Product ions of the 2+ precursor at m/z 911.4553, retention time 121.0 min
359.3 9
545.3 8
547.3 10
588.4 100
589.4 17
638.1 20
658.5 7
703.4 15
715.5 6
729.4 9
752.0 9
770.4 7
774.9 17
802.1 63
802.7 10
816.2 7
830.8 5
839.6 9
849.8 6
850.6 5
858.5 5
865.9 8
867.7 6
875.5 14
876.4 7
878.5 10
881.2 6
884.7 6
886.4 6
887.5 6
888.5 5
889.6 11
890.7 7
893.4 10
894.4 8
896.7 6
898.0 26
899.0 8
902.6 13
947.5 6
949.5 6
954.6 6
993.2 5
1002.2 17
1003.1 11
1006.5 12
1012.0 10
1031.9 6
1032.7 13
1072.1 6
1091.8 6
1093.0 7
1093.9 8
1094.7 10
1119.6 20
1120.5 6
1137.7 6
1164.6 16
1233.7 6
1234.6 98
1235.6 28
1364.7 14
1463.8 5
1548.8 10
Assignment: [TMT6plex]-EVSLGC[Carbamidomethyl]MLN[Deamidated]GQEVR (0.95)
Modifications: a TMT 6/10/11-plex tag on the N-terminus, carbamidomethylation on C6 and deamidation on N9; Formula: C72[13C]4H129N20[15N]O26S2; Calculated monoisotopic mass: 1820.8964 Da; Mass error: -0.2 ppm; Intensity explained: 49%; Bond coverage: 10 of 13; Taxon: Homo sapiens; Order taken from the database: G10-E12, V13-R14
Interpreted peaks:
mz,ion
359.3,b1
545.3,b3
588.4,y5
589.4,y5 isotope
658.5,b4
703.4,y6
715.5,b5
858.5,b6-NH3
875.5,b6
876.4,b6 isotope
902.6,precursor-H2O^2+
947.5,y8
1006.5,b7
1119.6,b8
1120.5,b8 isotope
1164.6,y10
1234.6,b9
1235.6,b9 isotope
1364.7,y12
1463.8,y13
1548.8,b12

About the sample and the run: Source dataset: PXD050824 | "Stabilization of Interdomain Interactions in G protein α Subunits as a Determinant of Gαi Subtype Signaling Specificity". The biological material was derived from Homo sapiens. Protease for the digest: trypsin. The instrument was Orbitrap Fusion, and the fragmentation method was CID. Fragment m/z values are accurate only to about 0.5.